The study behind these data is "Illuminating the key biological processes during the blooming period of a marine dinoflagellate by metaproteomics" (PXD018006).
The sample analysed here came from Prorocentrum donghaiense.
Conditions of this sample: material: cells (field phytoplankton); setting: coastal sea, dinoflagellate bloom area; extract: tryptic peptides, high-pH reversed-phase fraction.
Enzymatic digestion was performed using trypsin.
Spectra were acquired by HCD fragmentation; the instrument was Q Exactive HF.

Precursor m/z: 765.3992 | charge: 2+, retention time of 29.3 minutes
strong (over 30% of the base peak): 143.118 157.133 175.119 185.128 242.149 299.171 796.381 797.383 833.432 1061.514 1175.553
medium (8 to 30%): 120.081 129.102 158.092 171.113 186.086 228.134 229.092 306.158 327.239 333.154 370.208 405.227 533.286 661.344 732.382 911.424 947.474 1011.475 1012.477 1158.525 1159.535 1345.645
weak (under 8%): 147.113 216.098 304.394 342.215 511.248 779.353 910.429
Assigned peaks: 157.133 a2; 242.149 b3; 1175.553 y10; 185.128 b2; 143.118 internal IG-CO; 1061.514 y9; 175.119 y1; 833.432 y7; 732.382 y6; 1159.535 y10-NH3 isotope; 947.474 y8; 306.158 y2; 661.344 y5; 1158.525 y10-NH3; 533.286 y4; 158.092 y1-NH3; 405.227 y3; 228.134 internal IN; 171.113 internal IG; 229.092 internal NN; 216.098 internal NT
Putative peptide: AIGINNNTAQQVMR
Reliability: almost certain, 99%
Elemental formula: C62H108N22O21S | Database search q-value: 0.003 | Source protein: Proteasome subunit alpha type (PCOR1329_LOCUS74606, A0ABN9XD43) | Observed mass: 1528.784 Da | Cleavage: one end was not made by the enzyme | Order taken from the database: A1-I2